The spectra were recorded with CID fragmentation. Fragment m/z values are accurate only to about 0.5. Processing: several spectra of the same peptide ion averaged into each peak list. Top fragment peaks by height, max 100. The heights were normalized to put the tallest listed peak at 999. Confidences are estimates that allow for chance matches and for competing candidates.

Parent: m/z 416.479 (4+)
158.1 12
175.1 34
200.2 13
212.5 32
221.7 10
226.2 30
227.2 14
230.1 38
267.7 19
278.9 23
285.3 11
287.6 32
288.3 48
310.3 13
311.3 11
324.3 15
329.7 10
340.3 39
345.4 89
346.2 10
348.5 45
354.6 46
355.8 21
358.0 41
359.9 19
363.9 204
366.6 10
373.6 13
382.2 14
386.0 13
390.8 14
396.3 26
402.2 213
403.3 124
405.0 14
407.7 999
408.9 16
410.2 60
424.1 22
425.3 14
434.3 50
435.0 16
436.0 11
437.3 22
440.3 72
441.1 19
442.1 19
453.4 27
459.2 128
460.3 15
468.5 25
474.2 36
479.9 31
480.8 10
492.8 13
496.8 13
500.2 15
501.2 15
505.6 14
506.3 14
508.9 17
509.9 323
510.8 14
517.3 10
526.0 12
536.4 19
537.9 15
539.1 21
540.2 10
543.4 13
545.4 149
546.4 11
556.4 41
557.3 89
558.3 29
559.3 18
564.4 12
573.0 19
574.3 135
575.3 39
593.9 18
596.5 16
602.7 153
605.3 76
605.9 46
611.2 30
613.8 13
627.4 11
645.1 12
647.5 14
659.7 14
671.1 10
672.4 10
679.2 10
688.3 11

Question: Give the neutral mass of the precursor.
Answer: From (m/z − 1.00728) × 4 we get 1661.887 Da.

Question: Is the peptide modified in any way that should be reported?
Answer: No, there is none to report.

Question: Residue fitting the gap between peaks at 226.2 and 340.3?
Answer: Gap of 114.1 observed, consistent with residue mass 114.0 for asparagine (N).

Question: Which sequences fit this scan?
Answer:
  KPNPPIKNEADNGLR | secure

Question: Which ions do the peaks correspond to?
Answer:
175.1 → y1
226.2 → b2
288.3 → y2
340.3 → b3
345.4 → y3
437.3 → b4
459.2 → y4
460.3 → y4 isotope
509.9 → b9++
545.4 → b10++
557.3 → y5-NH3
558.3 → y5-NH3 isotope
574.3 → y5
575.3 → y5 isotope
602.7 → b11++

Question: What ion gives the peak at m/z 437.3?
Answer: Peak at m/z 437.3, assigned b4: the first 4 residues (KPNP), charge 1+.

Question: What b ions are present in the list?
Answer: b2, b3, b4, b9, b10 and b11.